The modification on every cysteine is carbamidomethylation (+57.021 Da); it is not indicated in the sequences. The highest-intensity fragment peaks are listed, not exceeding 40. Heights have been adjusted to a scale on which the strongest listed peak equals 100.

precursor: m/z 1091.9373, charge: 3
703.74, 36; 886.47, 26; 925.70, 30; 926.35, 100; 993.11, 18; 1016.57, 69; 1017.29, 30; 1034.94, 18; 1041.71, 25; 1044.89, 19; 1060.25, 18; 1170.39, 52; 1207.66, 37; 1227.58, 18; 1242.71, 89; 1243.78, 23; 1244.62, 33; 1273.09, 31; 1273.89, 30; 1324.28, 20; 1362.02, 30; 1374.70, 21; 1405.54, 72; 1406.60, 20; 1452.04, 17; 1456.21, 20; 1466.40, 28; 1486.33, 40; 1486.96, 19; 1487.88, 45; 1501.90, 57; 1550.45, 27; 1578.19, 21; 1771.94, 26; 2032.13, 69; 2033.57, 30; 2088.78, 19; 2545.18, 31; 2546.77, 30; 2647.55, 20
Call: SPLPSAPVLPELTAIPLTAYGPM[+15.9949]AAAAAAAAVVR (prob. 60%)
Peak annotations:
- 926.35: b19-H2O++
- 1242.71: y14
- 1405.54: y15
- 1016.57: b20++
- 2032.13: b20
- 703.74: y15++
- 1550.45: b33++
- 1243.78: y14 M+1
- 1406.60: y15 M+1
- 1044.89: b21++
- 1486.96: b15

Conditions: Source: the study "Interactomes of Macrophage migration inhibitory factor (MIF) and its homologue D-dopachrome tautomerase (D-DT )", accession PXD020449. Biological source: Mus musculus. Sample conditions: strain: NIH 3T3; material: fibroblast cell lysate; extract: streptavidin pull-down of biotinylated proteins, SDS-PAGE gel slices. Cleavage enzyme: trypsin. Fragment tolerance: 0.5 m/z.